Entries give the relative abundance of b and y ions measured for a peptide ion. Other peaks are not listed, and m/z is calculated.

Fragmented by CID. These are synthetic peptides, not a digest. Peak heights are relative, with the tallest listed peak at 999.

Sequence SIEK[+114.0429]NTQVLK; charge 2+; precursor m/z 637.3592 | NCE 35
1127.605  420 b9
1073.595  340 y8
1014.521  350 b8
944.552  480 y7
915.453  140 b7
787.394  90 b6
702.414  619 y6
686.347  70 b5
593.843  100 y9^2
588.372  280 y5
572.304  300 b4
564.306  40 b9^2
537.301  999 y8^2
507.764  30 b8^2
487.324  150 y4
472.780  180 y7^2
458.230  30 b7^2
359.265  220 y3
343.677  20 b5^2
330.166  70 b3
260.197  260 y2
201.123  70 b2

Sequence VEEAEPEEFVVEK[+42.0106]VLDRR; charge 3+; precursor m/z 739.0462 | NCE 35
1058.531  30 y17^2
994.010  999 y16^2
929.489  320 y15^2
893.970  280 y14^2
885.446  20 b15^2
829.449  420 y13^2
559.331  20 y4
558.241  80 b5
429.198  30 b4
358.161  30 b3
331.220  20 y2
329.703  20 y5^2
229.118  60 b2

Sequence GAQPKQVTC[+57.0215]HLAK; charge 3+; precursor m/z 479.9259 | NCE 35
956.498  20 y8
828.440  30 y7
729.371  120 y6
709.399  40 b7
655.356  170 y11^2
646.332  300 b12^2
628.324  130 y5
610.331  130 b6
591.327  999 y10^2
554.272  50 b10^2
542.800  10 y9^2
468.293  100 y4
414.723  40 y7^2
405.727  40 b8^2
365.189  50 y6^2
355.203  10 b7^2
354.177  20 b4
331.234  20 y3
305.669  10 b6^2
257.124  30 b3
218.150  30 y2

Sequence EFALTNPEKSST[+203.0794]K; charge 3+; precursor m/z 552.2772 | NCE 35
902.425  20 b8
763.391  10 y12^2
689.857  490 y11^2
654.338  230 y10^2
625.304  30 y4
597.796  999 y9^2
538.272  20 y3
515.764  10 b9^2
490.251  50 y7^2
461.239  20 b4
451.240  80 y2
441.724  20 y6^2
348.155  20 b3
277.118  60 b2